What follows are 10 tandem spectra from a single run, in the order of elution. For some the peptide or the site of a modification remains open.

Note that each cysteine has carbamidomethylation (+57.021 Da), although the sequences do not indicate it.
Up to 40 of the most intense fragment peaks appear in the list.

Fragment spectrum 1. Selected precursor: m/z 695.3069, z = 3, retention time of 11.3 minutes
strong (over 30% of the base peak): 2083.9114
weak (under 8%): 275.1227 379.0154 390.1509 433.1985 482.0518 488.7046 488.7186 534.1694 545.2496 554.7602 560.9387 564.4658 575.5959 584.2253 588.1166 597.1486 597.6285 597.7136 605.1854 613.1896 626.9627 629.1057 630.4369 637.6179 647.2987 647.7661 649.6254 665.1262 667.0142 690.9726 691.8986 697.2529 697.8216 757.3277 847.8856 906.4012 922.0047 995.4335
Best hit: HHDHGAPSHITHSGDAHDR (highly likely)
Calculated mass: 2082.9117 Da; Error: -6.1 ppm; Matched intensity: 71%; Cleavages seen: 7 of 18; From protein: Host cell attachment protein (CCNA_02604, A0A0H3CAZ2)
Annotation:
275.1227 b2
390.1509 b3
488.7046 b9++
545.2496 b10++
554.7602 y10++
584.2253 b5
649.6254 y18+++
757.3277 y7
847.8856 y16++
995.4335 y9
2083.9114 prec

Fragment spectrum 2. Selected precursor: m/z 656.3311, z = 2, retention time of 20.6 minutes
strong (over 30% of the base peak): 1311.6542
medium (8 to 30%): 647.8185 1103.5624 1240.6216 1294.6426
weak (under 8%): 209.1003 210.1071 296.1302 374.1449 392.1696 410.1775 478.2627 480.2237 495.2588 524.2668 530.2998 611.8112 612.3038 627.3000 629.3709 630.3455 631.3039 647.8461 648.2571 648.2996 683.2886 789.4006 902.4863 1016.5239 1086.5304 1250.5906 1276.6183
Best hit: AHSNLCVNQIR (almost certain)
Calculated mass: 1310.6514 Da; Error: -2.8 ppm; Matched intensity: 80%; Cleavages seen: 7 of 10; From protein: Isovaleryl-CoA dehydrogenase, mitochondrial (CCNA_02254, A0A0H3C9D3)
Annotation:
209.1003 b2
296.1302 b3
374.1449 internal CVN
392.1696 b4-H2O
410.1775 b4
530.2998 y4
611.8112 y10-H2O++
612.3038 y10-NH3++
629.3709 y5
647.8185 prec-NH3++
683.2886 b6
789.4006 y6
902.4863 y7
1016.5239 y8
1086.5304 y9-NH3
1103.5624 y9
1240.6216 y10
1311.6542 prec

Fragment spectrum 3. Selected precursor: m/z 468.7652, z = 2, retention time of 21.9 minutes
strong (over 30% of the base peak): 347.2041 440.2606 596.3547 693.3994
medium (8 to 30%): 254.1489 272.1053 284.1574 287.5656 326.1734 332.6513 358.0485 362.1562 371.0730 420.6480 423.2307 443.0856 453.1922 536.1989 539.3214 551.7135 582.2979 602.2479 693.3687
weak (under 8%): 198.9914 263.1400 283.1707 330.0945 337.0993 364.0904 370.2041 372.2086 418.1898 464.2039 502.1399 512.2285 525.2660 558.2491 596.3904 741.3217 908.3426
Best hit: SGVPGVPPAR (highly likely)
Calculated mass: 935.5189 Da; Error: -3.2 ppm; Matched intensity: 51%; Cleavages seen: 4 of 9; From protein: Alanine dehydrogenase (CCNA_03689, A0A0H3CC84)
Annotation:
254.1489 internal GVP
347.2041 y7++
423.2307 y4-NH3
440.2606 y4
539.3214 y5
596.3547 y6
693.3994 y7

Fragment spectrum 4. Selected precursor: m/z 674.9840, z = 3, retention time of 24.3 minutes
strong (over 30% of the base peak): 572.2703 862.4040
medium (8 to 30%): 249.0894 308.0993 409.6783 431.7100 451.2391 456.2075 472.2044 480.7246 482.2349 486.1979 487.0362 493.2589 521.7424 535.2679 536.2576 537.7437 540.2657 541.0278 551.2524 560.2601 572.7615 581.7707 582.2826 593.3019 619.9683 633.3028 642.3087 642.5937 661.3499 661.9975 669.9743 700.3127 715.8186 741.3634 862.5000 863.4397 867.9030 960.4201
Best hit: YGAAHGALAM(ox)TTPGDTSMVR (about even)
Annotation:
431.7100 y8++
482.2349 y9++
521.7424 b11-H2O++
572.2703 b12-H2O++
593.3019 y5
715.8186 b15++
741.3634 b8
862.4040 y8

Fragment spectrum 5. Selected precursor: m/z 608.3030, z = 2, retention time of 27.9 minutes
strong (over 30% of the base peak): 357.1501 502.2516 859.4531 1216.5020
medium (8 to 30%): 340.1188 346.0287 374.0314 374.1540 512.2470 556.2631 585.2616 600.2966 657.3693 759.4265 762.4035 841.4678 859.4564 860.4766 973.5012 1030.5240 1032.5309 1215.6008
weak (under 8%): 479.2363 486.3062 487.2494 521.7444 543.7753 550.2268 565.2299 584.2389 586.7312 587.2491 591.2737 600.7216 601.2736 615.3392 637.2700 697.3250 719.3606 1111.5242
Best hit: NAGNPFLKPEE (almost certain)
Calculated mass: 1214.5932 Da; Error: -1.4 ppm; Matched intensity: 38%; Cleavages seen: 7 of 10; From protein: TonB-dependent outer membrane receptor ChvT (chvT, A0A0H3CCA6)
Annotation:
357.1501 b4
374.1540 y3
486.3062 internal PFLK
487.2494 y8++
502.2516 y4
584.2389 b6-NH3
601.2736 b6
615.3392 y5
697.3250 b7-NH3
762.4035 y6
859.4564 y7
973.5012 y8
1030.5240 y9
1215.6008 prec

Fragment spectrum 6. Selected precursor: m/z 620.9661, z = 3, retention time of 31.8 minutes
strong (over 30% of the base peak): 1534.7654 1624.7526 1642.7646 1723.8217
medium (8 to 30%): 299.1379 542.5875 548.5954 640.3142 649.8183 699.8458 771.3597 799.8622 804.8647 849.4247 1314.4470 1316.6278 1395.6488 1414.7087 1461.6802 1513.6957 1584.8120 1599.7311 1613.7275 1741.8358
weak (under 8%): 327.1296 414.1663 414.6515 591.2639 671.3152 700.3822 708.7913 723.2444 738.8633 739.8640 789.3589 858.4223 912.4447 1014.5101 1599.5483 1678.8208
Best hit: YYSTRPFVQHDFTVT (almost certain)
Calculated mass: 1859.8842 Da; Error: -4.2 ppm; Matched intensity: 54%; Cleavages seen: 9 of 14; From protein: TonB-dependent outer membrane receptor ChvT (chvT, A0A0H3CCA6)
Annotation:
299.1379 a2
414.1663 b3
640.3142 b10++
671.3152 b5
771.3597 b12++
849.4247 y14++
1014.5101 b8
1534.7654 y13
1624.7526 b13-H2O
1642.7646 b13
1723.8217 b14-H2O
1741.8358 b14

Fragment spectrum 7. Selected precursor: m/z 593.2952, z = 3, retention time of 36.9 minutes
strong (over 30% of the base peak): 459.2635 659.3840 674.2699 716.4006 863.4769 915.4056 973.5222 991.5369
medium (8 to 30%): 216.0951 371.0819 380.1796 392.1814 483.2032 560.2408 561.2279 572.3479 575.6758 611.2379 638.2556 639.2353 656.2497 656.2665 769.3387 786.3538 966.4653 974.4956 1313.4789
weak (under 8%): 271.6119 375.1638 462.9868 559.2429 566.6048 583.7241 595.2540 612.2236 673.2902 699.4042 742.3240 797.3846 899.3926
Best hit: SQSQQN(deam)IQFGSLNIGR (highly likely); or SQSQ(deam)QNIQFGSLNIGR (less likely); or SQSQQ(deam)NIQFGSLNIGR (less likely)
The doubt is over which residue is modified.
Calculated mass: 1776.8755 Da; Error: -6.6 ppm; Matched intensity: 69%; Cleavages seen: 9 of 15; From protein: TonB dependent receptor (CCNA_03615, A0A0H3CDK2)
Annotation under the best match:
216.0951 b2
459.2635 y4
559.2429 b5
572.3479 y5
656.2665 b6-H2O
659.3840 y6
674.2699 b6
716.4006 y7
769.3387 b7-H2O
863.4769 y8
915.4056 b8
973.5222 y9-H2O
974.4956 y9-NH3
991.5369 y9

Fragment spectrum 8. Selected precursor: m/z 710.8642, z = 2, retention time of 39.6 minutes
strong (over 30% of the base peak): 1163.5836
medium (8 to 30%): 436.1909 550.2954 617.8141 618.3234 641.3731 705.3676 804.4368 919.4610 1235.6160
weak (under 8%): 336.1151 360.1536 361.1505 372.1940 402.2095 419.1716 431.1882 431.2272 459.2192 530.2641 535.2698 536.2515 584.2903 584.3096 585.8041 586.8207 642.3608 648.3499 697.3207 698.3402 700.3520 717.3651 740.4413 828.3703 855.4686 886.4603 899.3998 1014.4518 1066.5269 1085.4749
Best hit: SVAPFDVGIVNM(ox)R (almost certain)
Calculated mass: 1419.7180 Da; Error: -2.9 ppm; Matched intensity: 72%; Cleavages seen: 9 of 12; From protein: Proline--tRNA ligase (proS, B8GWT1)
Annotation:
360.1536 internal PFD
361.1505 internal VNM(ox)
419.1716 y3-NH3
431.1882 internal APFD
436.1909 y3
459.2192 internal PFDV
535.2698 y4
617.8141 y11++
641.3731 y6-CH4SO
648.3499 y5
698.3402 b7-H2O
705.3676 y6
740.4413 y7-CH4SO
804.4368 y7
855.4686 y8-CH4SO
886.4603 b9
919.4610 y8
1066.5269 y9
1163.5836 y10

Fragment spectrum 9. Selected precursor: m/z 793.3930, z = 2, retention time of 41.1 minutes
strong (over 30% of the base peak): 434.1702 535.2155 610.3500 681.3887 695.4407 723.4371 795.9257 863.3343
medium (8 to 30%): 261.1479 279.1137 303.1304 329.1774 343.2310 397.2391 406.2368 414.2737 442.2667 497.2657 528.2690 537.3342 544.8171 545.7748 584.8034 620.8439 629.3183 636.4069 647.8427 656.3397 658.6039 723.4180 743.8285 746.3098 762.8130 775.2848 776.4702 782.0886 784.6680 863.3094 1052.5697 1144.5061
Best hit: LASGLPALAPCTPTGC (highly likely)
Calculated mass: 1584.7640 Da; Error: +4.7 ppm; Matched intensity: 49%; Cleavages seen: 6 of 15; From protein: Bifunctional protein FolD (folD, B8H4A3)
Annotation:
329.1774 b4
434.1702 y4
442.2667 b5
535.2155 y5
610.3500 b7
695.4407 a8
723.4371 b8
776.4702 b9-H2O
863.3343 y8
1144.5061 y11

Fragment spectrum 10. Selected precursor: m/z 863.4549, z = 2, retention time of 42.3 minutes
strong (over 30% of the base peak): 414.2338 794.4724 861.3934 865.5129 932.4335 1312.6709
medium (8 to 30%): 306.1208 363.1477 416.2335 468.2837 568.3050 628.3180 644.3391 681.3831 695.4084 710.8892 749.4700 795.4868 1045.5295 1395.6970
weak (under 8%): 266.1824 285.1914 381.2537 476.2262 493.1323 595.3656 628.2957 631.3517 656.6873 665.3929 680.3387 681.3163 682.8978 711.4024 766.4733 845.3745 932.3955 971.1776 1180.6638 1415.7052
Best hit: GGVVTPGLIAPSSNLGASE (highly likely)
Calculated mass: 1724.8945 Da; Error: +0.4 ppm; Matched intensity: 66%; Cleavages seen: 7 of 18; From protein: Imidazolonepropionase related amidohydrolase (CCNA_02051, A0A0H3C8U8)
Annotation:
363.1477 y4
414.2338 b5
476.2262 y5
568.3050 b7
681.3831 b8
794.4724 b9
861.3934 y9
865.5129 b10
932.4335 y10
1045.5295 y11
1312.6709 y14
1395.6970 y15-H2O

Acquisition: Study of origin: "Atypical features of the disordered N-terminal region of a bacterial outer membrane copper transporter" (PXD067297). The specimen is from Caulobacter vibrioides NA1000. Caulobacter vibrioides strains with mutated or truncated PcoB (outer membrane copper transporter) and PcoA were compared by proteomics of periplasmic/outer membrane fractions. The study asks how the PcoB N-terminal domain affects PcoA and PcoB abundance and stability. Recorded for this sample: strain: NA1000; medium: PYE. Proteolysis: trypsin. For these measurements the instrument was timsTOF Pro.